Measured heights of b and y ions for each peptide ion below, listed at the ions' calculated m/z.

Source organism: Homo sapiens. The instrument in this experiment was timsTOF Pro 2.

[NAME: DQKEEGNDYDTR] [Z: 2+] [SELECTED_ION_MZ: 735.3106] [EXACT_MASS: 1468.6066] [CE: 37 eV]
| m/z | intensità | assegnazione |
| :--- | :--- | :--- |
| 669.284 | 100 | y5 |
| 276.167 | 83 | y2 |
| 554.257 | 83 | y4 |
| 501.230 | 52 | b4 |
| 1194.455 | 52 | b10 |
| 801.337 | 44 | b7 |
| 969.391 | 36 | y8 |
| 840.348 | 33 | y7 |
| 1098.433 | 32 | y9 |
END

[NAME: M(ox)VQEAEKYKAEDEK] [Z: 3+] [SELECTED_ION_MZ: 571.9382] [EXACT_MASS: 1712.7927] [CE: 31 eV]
| m/z | intensità | assegnazione |
| :--- | :--- | :--- |
| 882.420 | 100 | y7 |
| 783.886 | 96 | y13(2+) |
| 734.352 | 85 | y12(2+) |
| 591.262 | 78 | y5 |
| 719.357 | 66 | y6 |
| 504.212 | 54 | b4 |
| 670.322 | 23 | y11(2+) |
END

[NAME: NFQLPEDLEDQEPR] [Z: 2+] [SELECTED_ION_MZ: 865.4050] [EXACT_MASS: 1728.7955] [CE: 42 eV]
| m/z | intensità | assegnazione |
| :--- | :--- | :--- |
| 503.261 | 100 | b4 |
| 1227.549 | 75 | y10 |
| 390.177 | 65 | b3 |
| 1130.496 | 44 | y9 |
| 272.172 | 41 | y2 |
| 886.427 | 35 | y7 |
| 1340.633 | 32 | y11 |
| 773.342 | 31 | y6 |
| 644.300 | 30 | y5 |
| 529.273 | 30 | y4 |
| 729.357 | 24 | b6 |
| 1468.691 | 13 | y12 |
| 1001.453 | 11 | y8 |
| 1086.510 | 11 | b9 |
END